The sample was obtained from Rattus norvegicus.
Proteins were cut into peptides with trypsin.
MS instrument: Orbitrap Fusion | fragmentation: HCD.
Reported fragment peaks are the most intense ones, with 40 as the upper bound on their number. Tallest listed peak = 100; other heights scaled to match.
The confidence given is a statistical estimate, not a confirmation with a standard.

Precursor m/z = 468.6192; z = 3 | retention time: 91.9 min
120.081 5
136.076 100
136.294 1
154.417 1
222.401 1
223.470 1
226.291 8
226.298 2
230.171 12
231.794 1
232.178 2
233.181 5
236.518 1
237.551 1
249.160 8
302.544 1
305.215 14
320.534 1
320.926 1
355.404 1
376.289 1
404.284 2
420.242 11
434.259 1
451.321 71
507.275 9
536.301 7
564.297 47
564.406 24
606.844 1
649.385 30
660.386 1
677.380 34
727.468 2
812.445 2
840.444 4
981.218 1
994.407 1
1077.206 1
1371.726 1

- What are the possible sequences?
  (tmtpro)-DSGLYLK(tmtpro)
Est. probability: 98%

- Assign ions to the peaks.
  451.321 [y1], 564.406 [y2], 727.468 [y3], 420.242 [b1], 507.275 [b2], 564.297 [b3], 677.380 [b4], 840.444 [b5], 536.301 [a3], 649.385 [a4], 812.445 [a5], 136.076 [imm. Y], 305.215 [cleaved tag]